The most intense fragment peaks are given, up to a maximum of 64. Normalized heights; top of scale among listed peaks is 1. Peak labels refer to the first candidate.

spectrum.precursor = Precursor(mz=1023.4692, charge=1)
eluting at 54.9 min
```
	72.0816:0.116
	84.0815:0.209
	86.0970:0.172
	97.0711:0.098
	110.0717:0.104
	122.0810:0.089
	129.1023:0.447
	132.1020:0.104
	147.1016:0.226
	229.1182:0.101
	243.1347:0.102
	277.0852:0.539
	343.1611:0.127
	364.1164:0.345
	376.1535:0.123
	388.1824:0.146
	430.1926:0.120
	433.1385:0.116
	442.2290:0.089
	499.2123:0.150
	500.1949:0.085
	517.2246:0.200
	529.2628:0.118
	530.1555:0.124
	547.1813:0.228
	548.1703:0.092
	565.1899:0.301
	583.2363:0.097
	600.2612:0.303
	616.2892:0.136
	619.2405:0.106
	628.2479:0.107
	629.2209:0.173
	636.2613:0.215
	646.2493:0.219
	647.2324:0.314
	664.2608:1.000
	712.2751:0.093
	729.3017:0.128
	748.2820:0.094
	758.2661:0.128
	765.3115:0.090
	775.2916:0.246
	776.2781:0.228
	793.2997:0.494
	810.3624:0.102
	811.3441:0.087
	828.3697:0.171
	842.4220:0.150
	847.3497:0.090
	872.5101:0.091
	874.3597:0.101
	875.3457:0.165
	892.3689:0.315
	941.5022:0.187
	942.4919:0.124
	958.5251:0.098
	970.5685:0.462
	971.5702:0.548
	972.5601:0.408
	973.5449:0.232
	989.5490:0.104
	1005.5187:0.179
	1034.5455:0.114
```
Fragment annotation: 132.1020 y1 +L | 277.0852 b2 +M[+15.9949]E | 364.1164 b3 +S | 565.1899 b5 +SN | 664.2608 b6 +V | 793.2997 b7 +E | 892.3689 b8 +V | 433.1385 b4-H2O | 547.1813 b5-H2O | 548.1703 b5-NH3 | 600.2612 b6-CH4SO | 646.2493 b6-H2O | 647.2324 b6-NH3 | 729.3017 b7-CH4SO | 775.2916 b7-H2O | 776.2781 b7-NH3 | 828.3697 b8-CH4SO | 874.3597 b8-H2O | 875.3457 b8-NH3 | 636.2613 a6 | 765.3115 a7 | 229.1182 int. VE | 343.1611 int. NVE | 388.1824 int. SSNV | 430.1926 int. SNVE | 442.2290 int. NVEV | 72.0816 imm. V | 86.0970 imm. L/I
Peptide call: M[+15.9949]ESSNVEVL
Chance of being right: 99%
Molecular formula: C41H70N10O18S; Precursor error: +2.8 ppm; Intensity explained: 52%; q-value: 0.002; Observed mass: 1022.462 Da

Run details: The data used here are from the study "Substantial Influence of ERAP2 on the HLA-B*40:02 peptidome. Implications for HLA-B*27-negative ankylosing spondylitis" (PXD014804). This sample is of Homo sapiens origin. Which protease was used? None; the peptides were measured undigested. Acquired on Q Exactive with HCD.